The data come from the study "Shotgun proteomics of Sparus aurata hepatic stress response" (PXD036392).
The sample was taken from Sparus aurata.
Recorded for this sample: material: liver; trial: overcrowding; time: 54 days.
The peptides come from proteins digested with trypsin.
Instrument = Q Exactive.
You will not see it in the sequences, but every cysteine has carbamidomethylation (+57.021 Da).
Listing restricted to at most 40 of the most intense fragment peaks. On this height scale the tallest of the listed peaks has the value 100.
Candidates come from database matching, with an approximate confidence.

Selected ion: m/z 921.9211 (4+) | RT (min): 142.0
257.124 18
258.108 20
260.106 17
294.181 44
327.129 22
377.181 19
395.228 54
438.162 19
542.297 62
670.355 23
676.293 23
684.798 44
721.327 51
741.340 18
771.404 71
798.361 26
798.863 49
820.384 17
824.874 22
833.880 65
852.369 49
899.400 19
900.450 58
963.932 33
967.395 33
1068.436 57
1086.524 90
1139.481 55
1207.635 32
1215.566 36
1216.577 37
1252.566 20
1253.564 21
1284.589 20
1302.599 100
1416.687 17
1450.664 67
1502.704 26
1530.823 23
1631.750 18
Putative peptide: EALKDEHDDLSDLNAMQQESLSEWETQFTFK
Confidence in the match: 0.99
Not ruled out: none found
Calculated monoisotopic mass: 3683.6574 Da | Error: -0.6 ppm | Explained intensity: 65% | Bonds covered: 17 of 30 | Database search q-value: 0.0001 | Protein match: Membrane-associated progesterone receptor component 1 (PGRMC1, A0A671UIM2) | Location: 122-152 | Order taken from the database: E1-S11, S20-L21, F30-K31
Peak assignments:
* 257.124 = internal-QQ
* 258.108 = internal-QE
* 260.106 = internal-MQ
* 294.181 = y2
* 377.181 = internal-TQF
* 395.228 = y3
* 542.297 = y4
* 670.355 = y5
* 684.798 = b12^2
* 741.340 = b13^2
* 771.404 = y6
* 798.361 = b14^2
* 798.863 = b14^2+i
* 824.874 = b15-H2O^2
* 833.880 = b15^2
* 899.400 = b16^2
* 900.450 = y7
* 1086.524 = y8
* 1215.566 = y9
* 1216.577 = y9+i
* 1253.564 = b11
* 1284.589 = y10-H2O
* 1302.599 = y10
* 1502.704 = y12
* 1631.750 = y13